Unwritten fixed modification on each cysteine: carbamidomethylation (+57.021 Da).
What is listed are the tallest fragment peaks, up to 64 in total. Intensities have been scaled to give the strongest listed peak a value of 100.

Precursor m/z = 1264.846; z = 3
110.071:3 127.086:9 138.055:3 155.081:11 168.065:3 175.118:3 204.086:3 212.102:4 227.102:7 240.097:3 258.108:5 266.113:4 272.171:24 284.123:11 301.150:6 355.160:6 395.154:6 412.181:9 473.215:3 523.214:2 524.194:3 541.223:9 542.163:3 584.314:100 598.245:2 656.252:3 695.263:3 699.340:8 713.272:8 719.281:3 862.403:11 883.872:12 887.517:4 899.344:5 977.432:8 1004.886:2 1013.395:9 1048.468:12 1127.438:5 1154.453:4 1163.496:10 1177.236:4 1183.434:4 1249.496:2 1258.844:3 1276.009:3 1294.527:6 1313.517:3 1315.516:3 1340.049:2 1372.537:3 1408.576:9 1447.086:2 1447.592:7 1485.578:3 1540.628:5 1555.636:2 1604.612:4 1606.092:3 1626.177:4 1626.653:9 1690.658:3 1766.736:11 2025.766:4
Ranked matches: {"GPEQEGDWSQQELHCEDPNFNMDADYDPSQPR via the M+1 peak": 0.90}
PTMs: only the fixed ones | Calculated mass: 3790.5172 Da | Matched intensity: 85% | Bond coverage: 20 of 31 | Species: Homo sapiens | Measured neutral mass: 3791.516 Da (M+1 peak)
Peaks accounted for:
* 110.07 = Imm-H
* 127.09 = a2+
* 155.08 = b2+
* 175.12 = y1+
* 212.10 = int PN
* 227.10 = int PE
* 240.10 = int EQ-H2O
* 258.11 = int EQ
* 266.11 = b3-H2O+
* 272.17 = y2+
* 284.12 = b3+
* 355.16 = int PEQ
* 395.15 = b4-NH3+
* 412.18 = b4+
* 473.22 = int PNFN
* 523.21 = b5-H2O+
* 524.19 = b5-NH3+
* 541.22 = b5+
* 542.16 = int HCED
* 584.31 = y5+
* 598.25 = b6+
* 656.25 = int PEQEGD
* 695.26 = b7-H2O+
* 699.34 = y6+
* 713.27 = b7+
* 719.28 = int PNFNMD
* 862.40 = y7+
* 883.87 = y15++
* 899.34 = b8+
* 977.43 = y8+
* 1004.89 = b17-NH3++
* 1013.40 = b17++
* 1048.47 = y9+
* 1154.45 = y19++
* 1163.50 = y10+
* 1249.50 = b21++
* 1258.84 = p-NH3+++
* 1294.53 = y11+
* 1372.54 = b23++
* 1408.58 = y12+
* 1447.09 = y24++
* 1447.59 = y24++ iso1
* 1555.64 = y13+
* 1604.61 = b27++
* 1766.74 = y15+
* 2025.77 = b17+

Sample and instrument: In terms of species, the sample is from Homo sapiens. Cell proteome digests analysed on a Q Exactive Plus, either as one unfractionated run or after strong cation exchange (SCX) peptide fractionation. Sample details: method: strong cation exchange fractionation; extract: strong cation exchange peptide fraction; fraction: SCX fraction 3. Note that fragmentation was by HCD.